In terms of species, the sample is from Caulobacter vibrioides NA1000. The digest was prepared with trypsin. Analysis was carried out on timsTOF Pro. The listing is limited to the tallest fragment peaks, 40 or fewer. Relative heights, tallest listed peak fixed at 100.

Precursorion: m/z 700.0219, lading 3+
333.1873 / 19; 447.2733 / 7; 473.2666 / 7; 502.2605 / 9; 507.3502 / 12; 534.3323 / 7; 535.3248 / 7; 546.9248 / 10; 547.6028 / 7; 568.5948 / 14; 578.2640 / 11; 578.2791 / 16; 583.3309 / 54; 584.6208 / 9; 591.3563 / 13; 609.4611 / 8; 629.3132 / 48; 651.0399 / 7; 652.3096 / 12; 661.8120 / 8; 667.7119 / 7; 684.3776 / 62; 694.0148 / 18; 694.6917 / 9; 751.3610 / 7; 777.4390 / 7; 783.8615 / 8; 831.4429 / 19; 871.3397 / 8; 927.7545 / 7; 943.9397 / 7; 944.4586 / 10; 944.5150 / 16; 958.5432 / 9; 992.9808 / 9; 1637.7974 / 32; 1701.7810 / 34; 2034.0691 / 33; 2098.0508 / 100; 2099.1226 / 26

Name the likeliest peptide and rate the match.
LVALHGWDDM(+15.99)IFTHISAR
Assignment confidence: confident, 99%
Lower-ranked matches: none found

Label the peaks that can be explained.
333.1873 y3, 534.3323 b5, 583.3309 y5, 591.3563 b6, 652.3096 y11-18^2+, 684.3776 y6, 694.0148 p-18^3+, 777.4390 b7, 831.4429 y7, 944.5150 y8, 992.9808 y17^2+, 1701.7810 y14, 2098.0508 p

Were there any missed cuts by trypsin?
None were missed.